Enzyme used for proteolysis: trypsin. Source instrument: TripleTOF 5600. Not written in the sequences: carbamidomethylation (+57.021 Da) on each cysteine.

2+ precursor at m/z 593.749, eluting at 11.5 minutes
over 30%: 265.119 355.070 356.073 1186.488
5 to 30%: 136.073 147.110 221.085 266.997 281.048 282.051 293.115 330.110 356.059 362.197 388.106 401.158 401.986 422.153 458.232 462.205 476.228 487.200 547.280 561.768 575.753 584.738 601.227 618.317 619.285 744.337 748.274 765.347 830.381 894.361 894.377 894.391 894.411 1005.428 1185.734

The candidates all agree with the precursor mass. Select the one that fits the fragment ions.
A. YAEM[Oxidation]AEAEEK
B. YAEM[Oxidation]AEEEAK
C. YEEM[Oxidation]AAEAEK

Which one? C, YEEM[Oxidation]AAEAEK.

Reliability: 0.99
Annotated peaks:
  265.119 a2
  894.391 y8
  293.115 b2
  476.228 y4
  136.073 imm. Y
  618.317 y6
  547.280 y5
  765.347 y7
  147.110 y1
  422.153 b3
  458.232 y4-H2O
  584.738 precursor-H2O^2
  1005.428 y9-H2O